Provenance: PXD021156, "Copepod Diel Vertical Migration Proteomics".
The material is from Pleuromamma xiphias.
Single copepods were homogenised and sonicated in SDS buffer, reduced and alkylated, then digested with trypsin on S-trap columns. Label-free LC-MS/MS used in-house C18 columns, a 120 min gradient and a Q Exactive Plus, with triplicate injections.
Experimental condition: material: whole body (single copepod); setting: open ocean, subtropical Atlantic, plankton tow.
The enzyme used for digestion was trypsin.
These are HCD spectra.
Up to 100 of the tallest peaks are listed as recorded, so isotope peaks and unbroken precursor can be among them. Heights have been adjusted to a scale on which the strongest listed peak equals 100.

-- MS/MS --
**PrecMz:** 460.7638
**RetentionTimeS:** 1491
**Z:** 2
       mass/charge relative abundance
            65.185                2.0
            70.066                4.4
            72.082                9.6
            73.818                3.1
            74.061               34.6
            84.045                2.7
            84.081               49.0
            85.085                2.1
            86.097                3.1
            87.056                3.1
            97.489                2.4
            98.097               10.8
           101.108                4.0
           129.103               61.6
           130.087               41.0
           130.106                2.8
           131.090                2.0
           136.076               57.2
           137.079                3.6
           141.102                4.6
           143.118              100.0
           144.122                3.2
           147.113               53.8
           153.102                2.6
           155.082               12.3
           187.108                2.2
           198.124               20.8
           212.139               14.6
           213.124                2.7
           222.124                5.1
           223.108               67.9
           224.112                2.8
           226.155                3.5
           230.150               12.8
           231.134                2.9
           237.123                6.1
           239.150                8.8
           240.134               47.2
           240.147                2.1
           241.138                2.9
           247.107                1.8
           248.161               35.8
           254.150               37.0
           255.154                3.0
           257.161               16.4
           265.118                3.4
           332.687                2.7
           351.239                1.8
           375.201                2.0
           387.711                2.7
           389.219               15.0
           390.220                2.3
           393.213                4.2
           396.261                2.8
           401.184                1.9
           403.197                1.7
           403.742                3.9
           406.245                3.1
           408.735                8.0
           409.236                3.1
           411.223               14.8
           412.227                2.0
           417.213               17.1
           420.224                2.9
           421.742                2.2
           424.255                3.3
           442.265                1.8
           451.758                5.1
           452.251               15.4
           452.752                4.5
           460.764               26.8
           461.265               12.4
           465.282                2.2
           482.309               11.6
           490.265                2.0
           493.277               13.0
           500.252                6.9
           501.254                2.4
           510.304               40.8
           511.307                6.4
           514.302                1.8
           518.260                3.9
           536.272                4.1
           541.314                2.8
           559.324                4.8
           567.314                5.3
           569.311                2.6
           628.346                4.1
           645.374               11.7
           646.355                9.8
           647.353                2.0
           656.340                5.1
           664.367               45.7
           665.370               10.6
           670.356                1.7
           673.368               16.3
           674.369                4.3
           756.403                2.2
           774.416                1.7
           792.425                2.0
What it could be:
* NK(me)PGVYTK, strong, 90%
Formula: C42H69N11O12
Calculated mass: 919.5127 Da
Error: +0.4 ppm
Cleavages seen: 6 of 7
Order not shown by the fragments: G4-V5
Assigned peaks:
Imm-P: 70.066
Imm-V: 72.082
Imm-T: 74.061
Imm-K-NH3: 84.081
Imm-K-NH3 iso1: 85.085
a(1): 87.056
Imm-K: 101.108
y(1)-H2O: 129.103
y(1)-NH3: 130.087
y(1)-H2O iso1: 130.106
y(1)-NH3 iso1: 131.090
Imm-Y: 136.076
Imm-Y iso1: 137.079
y(1): 147.113
int(PG): 155.082
y(2)-H2O: 230.150
y(2)-NH3: 231.134
int(YT-CO): 237.123
b(2)-H2O: 239.150
b(2)-NH3: 240.134
b(2)-NH3 iso1: 241.138
int(YT-H2O): 247.107
y(2): 248.161
int(PGV): 254.150
int(PGV) iso1: 255.154
b(2): 257.161
int(YT): 265.118
y(6)++: 332.687
b(7)++: 387.711
y(3)-H2O: 393.213
int(K(me)PGV): 396.261
y(7)++: 403.742
y(3): 411.223
y(3) iso1: 412.227
int(PGVY): 417.213
parent-H2O++: 451.758
parent-NH3++: 452.251
parent-NH3++ iso1: 452.752
parent++: 460.764
parent++ iso1: 461.265
a(5): 482.309
b(5)-NH3: 493.277
b(5): 510.304
b(5) iso1: 511.307
int(PGVYT): 518.260
y(5): 567.314
a(6): 645.374
y(6)-H2O: 646.355
y(6)-H2O iso1: 647.353
b(6)-NH3: 656.340
y(6): 664.367
y(6) iso1: 665.370
b(6): 673.368
b(6) iso1: 674.369
b(7)-H2O: 756.403
b(7): 774.416